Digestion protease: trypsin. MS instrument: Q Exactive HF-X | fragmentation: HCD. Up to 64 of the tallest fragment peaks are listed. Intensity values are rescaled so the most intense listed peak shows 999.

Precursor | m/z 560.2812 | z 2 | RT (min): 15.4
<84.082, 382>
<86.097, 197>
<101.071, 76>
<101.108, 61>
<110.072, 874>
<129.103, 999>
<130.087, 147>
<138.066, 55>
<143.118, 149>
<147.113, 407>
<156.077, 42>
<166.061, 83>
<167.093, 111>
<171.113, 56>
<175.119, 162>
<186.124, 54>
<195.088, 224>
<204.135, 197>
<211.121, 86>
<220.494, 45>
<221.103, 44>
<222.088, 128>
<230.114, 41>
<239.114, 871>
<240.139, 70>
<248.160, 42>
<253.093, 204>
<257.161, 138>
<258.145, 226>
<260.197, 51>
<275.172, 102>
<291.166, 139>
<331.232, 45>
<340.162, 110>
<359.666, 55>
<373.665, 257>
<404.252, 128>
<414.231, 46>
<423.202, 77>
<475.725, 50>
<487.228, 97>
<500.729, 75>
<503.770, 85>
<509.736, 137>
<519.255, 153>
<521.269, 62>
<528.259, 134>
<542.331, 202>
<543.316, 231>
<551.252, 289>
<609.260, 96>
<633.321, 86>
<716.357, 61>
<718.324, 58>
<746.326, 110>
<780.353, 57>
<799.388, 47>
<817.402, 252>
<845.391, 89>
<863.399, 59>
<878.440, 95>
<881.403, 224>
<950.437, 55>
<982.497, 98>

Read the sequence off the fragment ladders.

Precursor m/z = 560.2812, charge = 2+, neutral mass = 1118.548 Da.

Stepping through the y ions from the C-terminus, beginning from water plus a proton (19.018):
y1 147.113: +128.095 = K
y2 275.172: +128.059 = Q
y? 982.497: +707.325 = an open gap
Last y ion to whole peptide (MH+): 137.06 = H

The b ions, taken from the N-terminus, build up from a proton (1.007):
b2 253.093: +252.086 = perhaps D + H (order unknown)
b? 609.260: +356.167 = an open gap
b? 746.326: +137.066 = H
b? 845.391: +99.065 = V
The last b ion falls 256.15 short of MH+ minus water, which corresponds to perhaps K + Q (order unknown)

From b 253.093, y 982.497 and the neutral mass: 115.03 = D

Result: HD[gap 356.167]HVQK, incomplete where a mass is shown.

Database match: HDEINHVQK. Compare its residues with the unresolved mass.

EIN accounts for the 356.167 gap (calc. 356.170).
Total: 1118.547 Da calculated, 1118.548 Da from the precursor.

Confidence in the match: 99%
Peak identities:
147.113  y1
275.172  y2
982.497  y8
253.093  b2
609.260  b5
746.326  b6
373.665  b6 2+
845.391  b7
423.202  b7 2+
487.228  b8 2+
129.103  y1-H2O
130.087  y1-NH3
257.161  y2-H2O
258.145  y2-NH3
718.324  a6
84.082  imm K-NH3
86.097  imm L/I
101.071  imm Q
101.108  imm K
110.072  imm H